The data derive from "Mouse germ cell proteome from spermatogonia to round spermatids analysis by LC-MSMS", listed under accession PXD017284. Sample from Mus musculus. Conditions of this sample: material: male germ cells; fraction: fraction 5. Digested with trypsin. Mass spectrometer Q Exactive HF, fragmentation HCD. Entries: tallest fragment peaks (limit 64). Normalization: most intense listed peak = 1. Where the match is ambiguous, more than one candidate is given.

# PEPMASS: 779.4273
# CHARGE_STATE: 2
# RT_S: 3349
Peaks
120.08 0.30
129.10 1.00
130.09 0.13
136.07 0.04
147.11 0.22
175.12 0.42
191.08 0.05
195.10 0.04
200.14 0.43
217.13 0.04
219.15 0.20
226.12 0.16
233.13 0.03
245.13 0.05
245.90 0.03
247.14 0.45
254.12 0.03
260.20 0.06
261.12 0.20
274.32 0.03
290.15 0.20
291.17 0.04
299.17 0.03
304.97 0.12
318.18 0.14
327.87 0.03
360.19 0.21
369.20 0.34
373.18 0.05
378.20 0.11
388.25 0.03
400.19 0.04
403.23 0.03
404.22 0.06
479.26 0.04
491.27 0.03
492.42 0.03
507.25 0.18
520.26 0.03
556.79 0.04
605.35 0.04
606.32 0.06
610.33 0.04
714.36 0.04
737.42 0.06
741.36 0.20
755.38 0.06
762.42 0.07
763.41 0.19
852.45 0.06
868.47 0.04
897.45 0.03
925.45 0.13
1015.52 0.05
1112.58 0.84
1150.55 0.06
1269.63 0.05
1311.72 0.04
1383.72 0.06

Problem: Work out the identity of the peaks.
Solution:
175.12,y1 +R
369.20,y3 +GH
755.38,y7
378.20,y7^2+
868.47,y8 +L
1015.52,y9 +F
1112.58,y10 +P
556.79,y10^2+
1311.72,y12 +AK
247.14,b2 +VF
318.18,b3 +A
1383.72,b13
219.15,a2
120.08,imm F

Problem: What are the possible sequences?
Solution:
  VFAKPFLASLDGHR - 0.99
Probably mixed in: NREPLMPSPQFIK (2+), giving y1 147.11, y2 260.20, b3 400.19, b5 610.33, b6 741.36, b8 925.45